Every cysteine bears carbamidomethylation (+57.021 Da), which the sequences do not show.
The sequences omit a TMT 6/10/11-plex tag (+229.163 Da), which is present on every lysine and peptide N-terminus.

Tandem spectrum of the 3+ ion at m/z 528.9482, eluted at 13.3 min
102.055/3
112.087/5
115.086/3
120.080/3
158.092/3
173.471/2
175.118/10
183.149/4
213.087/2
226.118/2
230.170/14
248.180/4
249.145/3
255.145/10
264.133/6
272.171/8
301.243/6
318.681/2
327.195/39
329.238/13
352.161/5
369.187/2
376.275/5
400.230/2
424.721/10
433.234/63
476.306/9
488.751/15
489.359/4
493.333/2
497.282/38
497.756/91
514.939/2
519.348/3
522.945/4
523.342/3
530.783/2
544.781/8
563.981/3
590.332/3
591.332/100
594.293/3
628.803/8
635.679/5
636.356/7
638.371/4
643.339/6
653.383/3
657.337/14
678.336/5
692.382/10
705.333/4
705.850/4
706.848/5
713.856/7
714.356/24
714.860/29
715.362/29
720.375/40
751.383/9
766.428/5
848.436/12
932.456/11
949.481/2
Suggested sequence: VFDEPDRPQPR (prob. 0.99)
Mods: only the fixed ones
Calculated monoisotopic mass: 1583.8259 Da
Matched intensity: 76%
Bonds covered: 9 of 10
Protein match: Aspartate-semialdehyde dehydrogenase (CTHT_0014710, G0S1T1)
Position in protein: 296-306
Protein's organism: Chaetomium thermophilum
Observed mass: 1583.823 Da
Peak identities:
175.118: y1+
272.171: y2+
400.230: y3+
497.282: y4+
249.145: y4++
653.383: y5+
327.195: y5++
433.234: y7++
497.756: y8++
628.803: y10++
329.238: b1+
476.306: b2+
591.332: b3+
720.375: b4+
932.456: b6+
544.781: b7++
657.337: b9++
158.092: y1-NH3+
255.145: y2-NH3+
636.356: y5-NH3+
318.681: y5-NH3++
751.383: y6-NH3+
848.436: y7-NH3+
424.721: y7-NH3++
488.751: y8-H2O++
301.243: a1+
692.382: a4+
522.945: precursor-H2O+++
213.087: internal-PD
226.118: internal-PQ
369.187: internal-PDR
102.055: imm. E
112.087: imm. R-NH3
120.080: imm. F
230.170: tag ion

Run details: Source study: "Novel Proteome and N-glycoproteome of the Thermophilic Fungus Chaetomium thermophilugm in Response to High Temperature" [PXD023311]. Organism of origin: Thermochaetoides thermophila. Experimental condition: strain: CGMCC 3.17990; material: mycelium; medium: CCM medium; time: 3 days growth; temperature: 30, 50 and 55 °C mixed in one TMT set; fraction: 8. The proteins were cleaved with trypsin. Spectra from Q Exactive Plus, fragmentation method HCD.